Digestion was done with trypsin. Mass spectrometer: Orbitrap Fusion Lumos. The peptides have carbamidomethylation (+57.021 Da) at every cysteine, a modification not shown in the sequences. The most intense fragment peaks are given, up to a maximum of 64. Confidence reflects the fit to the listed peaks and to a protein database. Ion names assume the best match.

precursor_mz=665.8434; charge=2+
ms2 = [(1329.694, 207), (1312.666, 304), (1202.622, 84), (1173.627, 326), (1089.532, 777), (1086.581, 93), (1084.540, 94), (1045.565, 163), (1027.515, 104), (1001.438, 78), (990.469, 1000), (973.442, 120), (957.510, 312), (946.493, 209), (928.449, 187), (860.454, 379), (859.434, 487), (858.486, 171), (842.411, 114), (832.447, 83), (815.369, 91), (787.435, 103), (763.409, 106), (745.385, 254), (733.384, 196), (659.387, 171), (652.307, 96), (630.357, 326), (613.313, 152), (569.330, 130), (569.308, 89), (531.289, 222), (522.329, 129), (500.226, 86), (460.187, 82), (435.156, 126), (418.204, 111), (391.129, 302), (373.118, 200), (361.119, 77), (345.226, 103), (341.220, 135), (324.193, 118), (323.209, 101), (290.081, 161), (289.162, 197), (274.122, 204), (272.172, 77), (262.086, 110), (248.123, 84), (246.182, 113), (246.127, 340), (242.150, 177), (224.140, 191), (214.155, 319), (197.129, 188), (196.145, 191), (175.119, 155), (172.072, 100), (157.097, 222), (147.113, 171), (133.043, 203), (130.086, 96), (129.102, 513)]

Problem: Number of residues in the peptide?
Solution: The peptide is 11 residues long.

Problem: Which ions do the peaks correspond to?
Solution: y8 (990.47), y9 (1089.53), y7 (859.43), y5 (630.36), a2 (214.16), y6 (745.39), y4 (531.29), y2 (289.16), b2-H2O (224.14), b2 (242.15), y1 (175.12), b3 (341.22), y8-NH3 (973.44), b3-NH3 (324.19), y3 (418.20), b3-H2O (323.21), y10 (1202.62), int(VMND) (460.19), int(MND) (361.12)

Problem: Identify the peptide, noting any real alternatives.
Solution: {"QLVMNDVIENR": "high"}

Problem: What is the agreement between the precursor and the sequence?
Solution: The theoretical m/z is 665.8428, which gives an error of +0.9 ppm.